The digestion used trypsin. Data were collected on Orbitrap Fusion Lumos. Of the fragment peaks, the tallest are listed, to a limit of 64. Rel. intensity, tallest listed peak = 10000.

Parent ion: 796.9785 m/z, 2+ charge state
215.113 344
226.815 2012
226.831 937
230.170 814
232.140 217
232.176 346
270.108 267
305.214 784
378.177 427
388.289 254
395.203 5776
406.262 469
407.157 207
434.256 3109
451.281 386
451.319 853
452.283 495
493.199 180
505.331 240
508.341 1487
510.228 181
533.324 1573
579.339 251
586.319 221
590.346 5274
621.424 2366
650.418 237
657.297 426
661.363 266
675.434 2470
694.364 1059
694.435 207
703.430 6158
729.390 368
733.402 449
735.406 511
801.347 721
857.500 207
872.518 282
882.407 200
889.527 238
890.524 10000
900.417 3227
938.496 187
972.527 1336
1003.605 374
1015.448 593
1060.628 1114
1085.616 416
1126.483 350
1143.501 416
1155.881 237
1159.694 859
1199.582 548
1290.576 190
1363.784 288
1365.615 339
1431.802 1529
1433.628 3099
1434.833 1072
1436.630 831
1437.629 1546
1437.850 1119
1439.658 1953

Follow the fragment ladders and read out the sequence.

Since the precursor at m/z 796.9785 has charge 2+, its neutral mass is 1591.942 Da.

y-ion series, C-terminus onward, starting at 19.018 (water plus a proton):
y1 451.319: +432.301 = K(+304.21)
y2 508.341: +57.022 = G
y3 621.424: +113.083 = L/I
y? 890.524: +269.100 = an unread stretch
y? 1003.605: +113.081 = L/I
y? 1060.628: +57.023 = G
y? 1159.694: +99.066 = V
From the last y ion to the intact peptide (MH+): 433.26 = E with the terminal +304.21

b series, read from the N-terminus, starting from a proton (1.007):
b1 434.256: +433.249 = E with the terminal +304.21
b2 533.324: +99.068 = V
b3 590.346: +57.022 = G
b4 703.430: +113.084 = L/I
b6 857.500: +154.070 = possibly G + P
b7 972.527: +115.027 = D
b8 1085.616: +113.089 = L/I
The gap from the last b ion to the whole peptide (MH+, less water) is 489.32, which corresponds to possibly G + K(+304.21)

These steps get as far as [+304.2071]-EVGL{154.070}DLGK[+304.2071], leaving the gaps open. L is written for L/I.

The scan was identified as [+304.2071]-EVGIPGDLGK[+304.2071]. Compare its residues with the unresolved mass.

154.070 Da is PG, whose residues add up to 154.074.
Peptide mass: 1591.943 Da (calculated).

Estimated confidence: 0.98
Fragment annotation: 451.32 (y1 +K[+304.2071]), 508.34 (y2 +G), 621.42 (y3 +L), 890.52 (y6 +PGD), 1003.61 (y7 +I), 1060.63 (y8 +G), 1159.69 (y9 +V), 434.26 (b1 +[+304.2071]-E), 533.32 (b2 +V), 590.35 (b3 +G), 703.43 (b4 +I), 857.50 (b6 +PG), 972.53 (b7 +D), 1085.62 (b8 +L), 872.52 (y6-H2O), 406.26 (a1), 505.33 (a2), 675.43 (a4), 270.11 (int. PGD), 305.21 (intact tag)